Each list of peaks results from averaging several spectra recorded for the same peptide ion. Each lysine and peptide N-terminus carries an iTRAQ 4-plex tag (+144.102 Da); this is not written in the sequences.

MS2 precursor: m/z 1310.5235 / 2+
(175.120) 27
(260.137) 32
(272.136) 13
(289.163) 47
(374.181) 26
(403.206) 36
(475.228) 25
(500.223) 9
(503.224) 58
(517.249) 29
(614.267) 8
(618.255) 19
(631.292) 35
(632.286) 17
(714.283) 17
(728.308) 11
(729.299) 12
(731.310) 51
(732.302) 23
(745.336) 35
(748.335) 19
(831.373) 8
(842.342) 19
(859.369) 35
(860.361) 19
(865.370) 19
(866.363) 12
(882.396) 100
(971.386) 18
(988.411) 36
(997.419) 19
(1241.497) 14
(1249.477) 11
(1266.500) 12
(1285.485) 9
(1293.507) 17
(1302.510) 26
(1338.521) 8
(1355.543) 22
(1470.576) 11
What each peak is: 175.120: y1; 289.163: y2; 403.206: y3; 517.249: y4; 631.292: y5; 745.336: y6; 882.396: y7; 997.419: y8; 260.137: b1; 374.181: b2; 503.224: b3; 731.310: b5; 859.369: b6; 988.411: b7; 1266.500: b9; 272.136: y2-NH3; 500.223: y4-NH3; 614.267: y5-NH3; 728.308: y6-NH3; 865.370: y7-NH3; 714.283: b5-NH3; 842.342: b6-NH3; 971.386: b7-NH3; 1249.477: b9-NH3; 475.228: a3; 831.373: a6; 632.286: y5 M+1; 732.302: b5 M+1; 860.361: b6 M+1; 866.363: y7-NH3 M+1
Candidate sequences:
  DNENNQEYDNNEDHNNNNNR (99%)
Formula: C97[13C]3H146N37[15N]O46
Intensity explained: 84%
Bonds covered: 15 of 19
Order not fixed by the main ion series: Y8-D9, N10-E12

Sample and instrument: Organism of origin: Plasmodium falciparum. How were the ions fragmented? By HCD.